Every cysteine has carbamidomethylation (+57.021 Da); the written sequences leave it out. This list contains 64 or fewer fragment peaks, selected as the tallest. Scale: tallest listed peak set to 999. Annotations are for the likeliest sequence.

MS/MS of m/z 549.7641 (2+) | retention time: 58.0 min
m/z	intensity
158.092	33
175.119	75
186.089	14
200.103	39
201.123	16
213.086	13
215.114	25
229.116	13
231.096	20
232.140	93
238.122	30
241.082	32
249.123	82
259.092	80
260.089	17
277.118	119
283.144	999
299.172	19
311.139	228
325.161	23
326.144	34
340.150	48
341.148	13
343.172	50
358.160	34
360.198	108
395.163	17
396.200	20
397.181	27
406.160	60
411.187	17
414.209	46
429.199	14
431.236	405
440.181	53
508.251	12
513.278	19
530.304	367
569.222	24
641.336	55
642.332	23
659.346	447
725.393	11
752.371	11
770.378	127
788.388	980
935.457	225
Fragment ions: y1-NH3 at 158.09; y1 at 175.12; int AQ at 200.10; int EV-CO at 201.12; y2-NH3 at 215.11; int EV at 229.12; int EE-CO at 231.10; y2 at 232.14; int EE-H2O at 241.08; int FE-CO at 249.12; int EE at 259.09; int FE at 277.12; a2 at 283.14; int VAQ at 299.17; b2 at 311.14; int EEV-H2O at 340.15; y3-NH3 at 343.17; int EEV at 358.16; y3 at 360.20; int FEE at 406.16; y4-NH3 at 414.21; int EEVA at 429.20; y4 at 431.24; b3 at 440.18; y5-NH3 at 513.28; y5 at 530.30; b4 at 569.22; y6-H2O at 641.34; y6 at 659.35; y7-H2O at 770.38; y7 at 788.39; y8 at 935.46
Plausible peptides:
  YFEEVAQGR - very strong, 99%
Modified residues: none
Elemental formula: C49H71N13O16
Calculated mass: 1097.5142 Da
Mass error: -0.5 ppm
Matched intensity: 95%
Bond coverage: 8 of 8
Protein: Aspartyl/glutamyl-tRNA(Asn/Gln) amidotransferase subunit B (gatB, Q5LPK1)
Position in protein: 357-365
Organism: Ruegeria pomeroyi
Order taken from the database: none

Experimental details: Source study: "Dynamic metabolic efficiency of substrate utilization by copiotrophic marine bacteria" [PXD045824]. Species in the dataset: Alteromonas macleodii and Ruegeria pomeroyi DSS-3. Experimental condition: strain: DSS-3; material: cells; medium: acetate. Protease for the digest: trypsin. Note that the instrument was Orbitrap Fusion.